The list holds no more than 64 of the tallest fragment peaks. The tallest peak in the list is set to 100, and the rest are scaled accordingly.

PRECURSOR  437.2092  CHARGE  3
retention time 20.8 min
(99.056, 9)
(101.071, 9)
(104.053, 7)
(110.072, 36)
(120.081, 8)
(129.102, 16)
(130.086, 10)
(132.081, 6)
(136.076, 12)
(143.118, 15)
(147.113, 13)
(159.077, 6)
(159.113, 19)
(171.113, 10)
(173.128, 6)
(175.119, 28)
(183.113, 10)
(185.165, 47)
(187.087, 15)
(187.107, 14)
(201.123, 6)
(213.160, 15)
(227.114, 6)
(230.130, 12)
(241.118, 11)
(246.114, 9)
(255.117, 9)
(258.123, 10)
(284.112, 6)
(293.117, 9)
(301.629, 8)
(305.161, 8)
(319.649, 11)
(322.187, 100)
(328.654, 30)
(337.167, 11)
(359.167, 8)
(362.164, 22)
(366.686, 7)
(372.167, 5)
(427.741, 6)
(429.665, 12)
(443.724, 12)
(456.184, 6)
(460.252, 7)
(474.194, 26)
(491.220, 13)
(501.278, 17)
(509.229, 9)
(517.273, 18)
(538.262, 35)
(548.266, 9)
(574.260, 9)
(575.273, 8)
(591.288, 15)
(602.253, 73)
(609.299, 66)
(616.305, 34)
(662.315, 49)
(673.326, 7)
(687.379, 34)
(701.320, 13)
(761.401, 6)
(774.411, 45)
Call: SRN[+0.9840]DQVATDFR
Confidence in the match: 99%
Formula: C53H84N18O21; Calculated mass: 1308.6058 Da; Precursor mass error: -0.1 ppm; Cleavages seen: 7 of 10; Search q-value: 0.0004; Protein: Argininosuccinate lyase (argH, A1B3M0); Species: Paracoccus denitrificans; Order taken from the database: S1-N3, T8-D9
Explained peaks: y2 (322.187), b5 (602.253), y5 (609.299), y4 (538.262), y1 (175.119), b4 (474.194), y5-H2O (591.288), b6 (701.320), b5-NH3++ (293.117), imm(Q) (101.071), a5 (574.260), y2-NH3 (305.161), imm(F) (120.081), b3 (359.167), b5++ (301.629), a6 (673.326), b4-H2O (456.184), b2-NH3 (227.114)

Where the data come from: Sample from Paracoccus denitrificans SD1. The study asks which enzymes let Paracoccus denitrificans grow on the PET monomer ethylene glycol. Label-free whole-cell proteomics compared cells grown on ethylene glycol with cells grown on glyoxylate, and also profiled laboratory-evolved strains grown on ethylene glycol. Sample conditions: material: cells. The proteins had been digested by trypsin. Instrument: Orbitrap Exploris 480; fragmentation: HCD.